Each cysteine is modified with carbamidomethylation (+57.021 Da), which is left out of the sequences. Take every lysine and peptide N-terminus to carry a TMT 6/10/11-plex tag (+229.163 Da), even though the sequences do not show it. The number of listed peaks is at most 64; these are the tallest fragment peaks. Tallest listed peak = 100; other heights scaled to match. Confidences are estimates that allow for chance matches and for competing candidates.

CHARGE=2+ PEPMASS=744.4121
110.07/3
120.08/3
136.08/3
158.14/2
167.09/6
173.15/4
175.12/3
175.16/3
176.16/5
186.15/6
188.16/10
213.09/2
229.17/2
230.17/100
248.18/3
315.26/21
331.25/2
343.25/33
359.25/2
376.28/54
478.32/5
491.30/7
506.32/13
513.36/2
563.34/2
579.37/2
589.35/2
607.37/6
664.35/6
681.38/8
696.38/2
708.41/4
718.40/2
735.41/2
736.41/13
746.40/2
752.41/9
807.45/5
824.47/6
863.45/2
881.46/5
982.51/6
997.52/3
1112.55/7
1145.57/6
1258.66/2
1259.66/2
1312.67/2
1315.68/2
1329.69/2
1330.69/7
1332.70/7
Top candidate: LYTEAW(+3.99)DK (prob. 90%)
Chemical formula: C63[13C]8H108N12[15N]2O20; Precursor mass error: +1.5 ppm; Explained intensity: 79%; Cleavages seen: 7 of 7; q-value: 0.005; Protein: Nebulin (Neb, A0A571BF58); Precursor neutral mass: 1486.810 Da
Fragment matches: 376.28 is y1, 491.30 is y2, 681.38 is y3, 752.41 is y4, 881.46 is y5, 982.51 is y6, 1145.57 is y7, 343.25 is b1, 506.32 is b2, 607.37 is b3, 736.41 is b4, 807.45 is b5, 997.52 is b6, 1112.55 is b7, 359.25 is y1-NH3, 664.35 is y3-NH3, 863.45 is y5-H2O, 589.35 is b3-H2O, 718.40 is b4-H2O, 315.26 is a1, 478.32 is a2, 579.37 is a3, 708.41 is a4, 735.41 is precursor-H2O++, 136.08 is imm. Y, 230.17 is intact tag

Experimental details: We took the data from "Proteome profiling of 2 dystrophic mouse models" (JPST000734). Biological source: Mus musculus. Sample conditions: strain: C57BL/6 background; material: tibialis anterior muscle; health: mixed: healthy and Duchenne muscular dystrophy models; time: 16 weeks of age; multiplexed genotypes: wild type, mdx, mdx52 (3 mice each); fraction: IEF fraction 44. The protease here was trypsin. MS2 spectra: HCD, acquired on Q Exactive.